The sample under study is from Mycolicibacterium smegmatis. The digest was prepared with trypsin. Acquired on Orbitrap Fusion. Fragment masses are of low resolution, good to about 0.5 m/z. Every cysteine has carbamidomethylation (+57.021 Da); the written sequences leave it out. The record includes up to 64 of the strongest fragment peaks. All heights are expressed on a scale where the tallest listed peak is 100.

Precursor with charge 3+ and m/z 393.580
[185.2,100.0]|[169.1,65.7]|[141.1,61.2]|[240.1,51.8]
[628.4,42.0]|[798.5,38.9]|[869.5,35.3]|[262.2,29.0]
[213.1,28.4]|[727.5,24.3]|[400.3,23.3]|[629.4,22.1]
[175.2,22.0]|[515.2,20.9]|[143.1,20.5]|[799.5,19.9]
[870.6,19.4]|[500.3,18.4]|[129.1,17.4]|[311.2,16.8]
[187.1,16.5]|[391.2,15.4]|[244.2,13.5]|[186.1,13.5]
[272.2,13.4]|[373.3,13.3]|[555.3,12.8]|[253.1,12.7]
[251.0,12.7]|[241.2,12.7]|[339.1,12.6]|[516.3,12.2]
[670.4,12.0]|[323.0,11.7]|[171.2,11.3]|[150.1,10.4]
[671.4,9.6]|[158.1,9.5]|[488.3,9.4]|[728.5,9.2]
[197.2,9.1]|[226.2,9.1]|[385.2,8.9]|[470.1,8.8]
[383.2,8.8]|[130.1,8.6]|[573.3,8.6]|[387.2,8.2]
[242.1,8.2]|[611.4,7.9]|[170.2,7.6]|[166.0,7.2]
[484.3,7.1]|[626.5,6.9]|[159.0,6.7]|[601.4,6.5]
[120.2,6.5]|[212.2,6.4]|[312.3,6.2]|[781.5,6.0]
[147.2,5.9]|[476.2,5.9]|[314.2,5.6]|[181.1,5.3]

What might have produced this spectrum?
VIPAAVIDRPK
Posterior probability: 99%

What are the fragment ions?
147.2 y1 +K, 244.2 y2 +P, 400.3 y3 +R, 515.2 y4 +D, 628.4 y5 +I, 727.5 y6 +V, 798.5 y7 +A, 869.5 y8 +A, 213.1 b2 +VI, 129.1 y1-H2O, 226.2 y2-H2O, 383.2 y3-NH3, 611.4 y5-NH3, 781.5 y7-NH3, 185.2 a2, 629.4 y5 iso1, 728.5 y6 iso1, 799.5 y7 iso1, 870.6 y8 iso1

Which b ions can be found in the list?
b2.

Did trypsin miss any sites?
None were missed.

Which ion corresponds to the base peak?
At m/z 185.2 the ion is a2, which denotes the first 2 residues (VI), charge 1+, minus CO.